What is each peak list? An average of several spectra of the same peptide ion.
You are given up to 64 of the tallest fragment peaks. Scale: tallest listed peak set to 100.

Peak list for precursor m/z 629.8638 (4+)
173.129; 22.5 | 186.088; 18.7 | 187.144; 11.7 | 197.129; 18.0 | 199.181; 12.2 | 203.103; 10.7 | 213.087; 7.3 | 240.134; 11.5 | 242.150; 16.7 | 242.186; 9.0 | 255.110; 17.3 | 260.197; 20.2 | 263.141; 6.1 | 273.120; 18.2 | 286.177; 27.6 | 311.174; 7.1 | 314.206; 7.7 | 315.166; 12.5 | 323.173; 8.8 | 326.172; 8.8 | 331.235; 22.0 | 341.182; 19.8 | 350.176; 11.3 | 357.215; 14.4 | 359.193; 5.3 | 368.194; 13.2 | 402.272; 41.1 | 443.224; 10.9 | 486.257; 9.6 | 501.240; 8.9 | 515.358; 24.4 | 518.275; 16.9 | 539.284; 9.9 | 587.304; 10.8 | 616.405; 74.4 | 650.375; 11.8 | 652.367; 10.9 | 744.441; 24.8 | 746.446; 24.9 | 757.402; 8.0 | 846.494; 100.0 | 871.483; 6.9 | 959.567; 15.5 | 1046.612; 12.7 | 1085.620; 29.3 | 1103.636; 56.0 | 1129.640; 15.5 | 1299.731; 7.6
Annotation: 260.197 y2 +IK | 331.235 y3 +A | 402.272 y4 +A | 515.358 y5 +L | 616.405 y6 +T | 846.494 y8 +TE | 1046.612 y10 +SL | 1103.636 y11 +G | 242.150 b3 +GIA | 443.224 b5 +NS | 242.186 y2-H2O | 314.206 y3-NH3 | 1085.620 y11-H2O | 1129.640 y21-NH3++ | 539.284 b6-NH3 | 652.367 b7-NH3 | 186.088 AN internal | 255.110 ANS-H2O internal | 273.120 ANS internal | 286.177 TLA internal | 315.166 NSI internal | 357.215 TLAA internal | 359.193 GSLT internal
First choice: GIANSILIKFN[Deamidated]QIGSLTETLAAIK (60%); or GIAN[Deamidated]SILIKFNQIGSLTETLAAIK (30%)
Too few site-determining ions to place the modification firmly.
Protein: Enolase (eno, P0A6P9); Protein positions: 334-357

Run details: The sample material stems from Escherichia coli. Fragmentation used: HCD.